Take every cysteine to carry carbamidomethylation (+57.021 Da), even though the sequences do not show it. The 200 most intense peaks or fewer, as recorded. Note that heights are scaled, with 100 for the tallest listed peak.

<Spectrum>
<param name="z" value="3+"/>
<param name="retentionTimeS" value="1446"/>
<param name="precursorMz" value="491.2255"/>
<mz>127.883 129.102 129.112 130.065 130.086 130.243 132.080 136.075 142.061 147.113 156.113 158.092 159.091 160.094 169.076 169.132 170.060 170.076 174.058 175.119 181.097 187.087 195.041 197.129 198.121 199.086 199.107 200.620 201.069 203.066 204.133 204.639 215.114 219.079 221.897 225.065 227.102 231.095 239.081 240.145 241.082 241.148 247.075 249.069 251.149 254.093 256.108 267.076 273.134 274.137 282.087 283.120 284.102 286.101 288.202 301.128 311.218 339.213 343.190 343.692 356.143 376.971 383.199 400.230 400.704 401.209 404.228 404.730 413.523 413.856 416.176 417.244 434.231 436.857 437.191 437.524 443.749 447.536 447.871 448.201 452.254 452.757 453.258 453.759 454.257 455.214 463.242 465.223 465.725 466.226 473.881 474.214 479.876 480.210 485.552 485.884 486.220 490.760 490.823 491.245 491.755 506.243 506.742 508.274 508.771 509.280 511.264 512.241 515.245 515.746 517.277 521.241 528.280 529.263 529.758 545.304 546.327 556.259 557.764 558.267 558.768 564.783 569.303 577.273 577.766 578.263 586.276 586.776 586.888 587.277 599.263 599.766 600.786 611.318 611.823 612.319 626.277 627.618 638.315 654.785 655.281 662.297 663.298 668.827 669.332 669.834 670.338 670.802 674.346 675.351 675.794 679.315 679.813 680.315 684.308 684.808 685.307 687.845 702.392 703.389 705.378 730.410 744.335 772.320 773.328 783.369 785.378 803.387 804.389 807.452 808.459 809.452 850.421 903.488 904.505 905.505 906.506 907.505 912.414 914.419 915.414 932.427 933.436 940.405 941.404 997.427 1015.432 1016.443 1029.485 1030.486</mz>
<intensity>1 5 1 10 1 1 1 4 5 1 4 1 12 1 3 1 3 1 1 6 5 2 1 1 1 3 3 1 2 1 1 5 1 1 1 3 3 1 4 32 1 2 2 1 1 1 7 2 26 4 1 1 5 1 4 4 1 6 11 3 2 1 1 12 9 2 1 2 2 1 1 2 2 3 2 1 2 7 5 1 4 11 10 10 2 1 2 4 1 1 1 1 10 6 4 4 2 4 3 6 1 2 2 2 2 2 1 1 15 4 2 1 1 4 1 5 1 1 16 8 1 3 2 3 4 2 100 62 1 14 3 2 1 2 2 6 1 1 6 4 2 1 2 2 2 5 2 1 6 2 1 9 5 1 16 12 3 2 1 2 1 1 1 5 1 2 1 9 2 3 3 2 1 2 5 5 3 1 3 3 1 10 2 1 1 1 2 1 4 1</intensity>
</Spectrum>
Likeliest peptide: NWGGQEDREPAGR, 0.99
Modifications: none; Molecular formula: C60H90N22O22; Theoretical neutral mass: 1470.6600 Da; Precursor mass error: -3.6 ppm; Explained intensity: 44%; Backbone bonds with an ion: 8 of 12; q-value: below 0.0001; Source protein: Pre-B-cell leukemia transcription factor-interacting protein 1 (PBXIP1, Q96AQ6); Protein positions: 504-516; Organism: Homo sapiens; Neutral mass: 1470.655 Da
Peak annotations:
* 586.276 = y11++
* 586.776 = y11++ 13C
* 273.134 = a2+
* 557.764 = y10++
* 587.277 = y11++ 13C2
* 400.230 = y4+
* 159.091 = imm W
* 343.190 = y6++
* 679.315 = y12++
* 400.704 = y7++
* 558.267 = y10++ 13C
* 175.119 = y1+
* 284.102 = b2-NH3+
* 679.813 = y12++ 13C
* 301.128 = b2+
* 465.223 = y8++
* 485.552 = prec-NH3+++
* 577.766 = y11-NH3++
* 274.137 = a2+ 13C
* 485.884 = prec-NH3+++ 13C
* 227.102 = internal EP
* 577.273 = y11-H2O++
* 912.414 = y8-NH3+
* 199.107 = internal EP-CO
* 343.692 = y6++ 13C
* 783.369 = y7-NH3+
* 578.263 = y11-NH3++ 13C
* 401.209 = y7++ 13C
* 486.220 = prec-NH3+++ 13C2
* 160.094 = imm W 13C
* 283.120 = b2-H2O+
* 680.315 = y12++ 13C2
* 465.725 = y8++ 13C
* 215.114 = y2-NH3+
* 511.264 = y5-H2O+
* 512.241 = y5-NH3+
* 383.199 = y4-NH3+
* 200.620 = y4++
* 129.112 = imm R
* 670.802 = y12-NH3++
* 558.768 = y10++ 13C2
* 466.226 = y8++ 13C2
* 158.092 = y1-NH3+

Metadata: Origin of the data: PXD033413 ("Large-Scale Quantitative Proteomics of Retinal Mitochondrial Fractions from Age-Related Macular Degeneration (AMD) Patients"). The sample derives from Homo sapiens. Sample conditions: material: retinal pigment epithelium, organelle-enriched fraction; clinical group: early AMD (Minnesota Grading System stage 2). Digestion protease: trypsin. Mass spectrometer used: Orbitrap Fusion Lumos.